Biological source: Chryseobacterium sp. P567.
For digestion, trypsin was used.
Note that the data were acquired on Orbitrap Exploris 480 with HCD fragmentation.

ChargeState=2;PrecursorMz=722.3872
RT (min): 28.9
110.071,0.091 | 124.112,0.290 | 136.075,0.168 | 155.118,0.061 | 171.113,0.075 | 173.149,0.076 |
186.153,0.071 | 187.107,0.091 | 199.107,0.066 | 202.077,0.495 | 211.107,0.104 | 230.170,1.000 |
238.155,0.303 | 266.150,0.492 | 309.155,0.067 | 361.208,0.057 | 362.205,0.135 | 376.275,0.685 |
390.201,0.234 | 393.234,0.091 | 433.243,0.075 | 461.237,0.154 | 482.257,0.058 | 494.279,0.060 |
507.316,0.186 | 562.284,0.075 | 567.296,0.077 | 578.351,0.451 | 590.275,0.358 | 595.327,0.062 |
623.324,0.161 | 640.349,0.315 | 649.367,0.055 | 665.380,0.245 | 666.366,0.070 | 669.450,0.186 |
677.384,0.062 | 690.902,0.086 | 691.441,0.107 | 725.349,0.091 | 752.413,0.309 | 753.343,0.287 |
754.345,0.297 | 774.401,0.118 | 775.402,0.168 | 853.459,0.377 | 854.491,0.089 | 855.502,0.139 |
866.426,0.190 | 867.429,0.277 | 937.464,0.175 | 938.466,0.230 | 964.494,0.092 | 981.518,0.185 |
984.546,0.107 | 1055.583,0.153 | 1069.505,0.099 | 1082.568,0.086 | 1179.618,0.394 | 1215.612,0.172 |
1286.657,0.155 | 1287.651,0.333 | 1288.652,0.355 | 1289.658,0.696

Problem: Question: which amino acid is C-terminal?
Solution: K, lysine.

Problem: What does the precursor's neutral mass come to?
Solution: Evaluating 2 × (m/z − 1.00728) gives 1442.760 Da.

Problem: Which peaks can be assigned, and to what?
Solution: 376.275 -> y(1) +K[TMT6plex], 507.316 -> y(2) +M, 578.351 -> y(3) +A, 691.441 -> y(4) +I, 854.491 -> y(5) +Y, 390.201 -> b(1) +[TMT6plex]-C[Carbamidomethyl], 461.237 -> b(2) +A, 590.275 -> b(3) +E, 753.343 -> b(4) +Y, 866.426 -> b(5) +I, 937.464 -> b(6) +A, 362.205 -> a(1), 433.243 -> a(2), 562.284 -> a(3), 725.349 -> a(4), 136.075 -> immonium Y, 230.170 -> intact tag

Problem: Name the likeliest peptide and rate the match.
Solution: [TMT6plex]-C[Carbamidomethyl]AEYIAMK[TMT6plex], very high

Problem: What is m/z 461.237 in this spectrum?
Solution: You are looking at b(2) at m/z 461.237, which corresponds to the first 2 residues (CA), charge 1+.

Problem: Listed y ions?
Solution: y1, y2, y3, y4 and y5.

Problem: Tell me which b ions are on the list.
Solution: b1, b2, b3, b4, b5 and b6.